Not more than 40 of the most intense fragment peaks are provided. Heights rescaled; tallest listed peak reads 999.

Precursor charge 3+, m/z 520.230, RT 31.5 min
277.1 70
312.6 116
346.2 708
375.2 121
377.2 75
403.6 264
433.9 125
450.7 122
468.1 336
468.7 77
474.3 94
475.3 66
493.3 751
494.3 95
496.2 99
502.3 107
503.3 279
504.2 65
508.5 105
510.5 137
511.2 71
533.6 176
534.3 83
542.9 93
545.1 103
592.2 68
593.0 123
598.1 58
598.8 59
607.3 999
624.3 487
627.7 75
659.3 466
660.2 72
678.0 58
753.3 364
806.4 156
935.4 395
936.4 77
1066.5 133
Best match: HETQYFEMFGNR
Chance of being right: 99%
Lower-ranked matches: n/a
Formula: C69H95N19O21S | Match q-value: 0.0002 | From protein: Arylsulfatase AtsD (atsD, A0A2I7W4C5) | Residues: 492-503 | Organism: Mycobacterium tuberculosis | Measured neutral mass: 1557.668 Da | Order not fixed by the main ion series: H1-Q4, G10-R12
Marked peaks:
312.6 → y5²⁺
346.2 → y3
377.2 → y6²⁺
403.6 → b6²⁺
450.7 → y7²⁺
468.1 → b7²⁺
493.3 → y4
494.3 → y4 isotope
496.2 → b4
533.6 → b8²⁺
598.1 → b9-H2O²⁺
607.3 → b9²⁺
624.3 → y5
659.3 → b5
660.2 → b5 isotope
753.3 → y6
806.4 → b6
935.4 → b7
936.4 → b7 isotope
1066.5 → b8

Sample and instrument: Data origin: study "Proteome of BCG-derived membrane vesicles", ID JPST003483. Biological source: Mycobacterium tuberculosis variant bovis BCG. The sample: strain: BCG; material: membrane vesicles; extract: SDS-PAGE in-gel tryptic digest. Digestion enzyme: trypsin. Analysis was carried out on LTQ Orbitrap Velos Pro. Expect fragment mass errors of up to 0.5 m/z.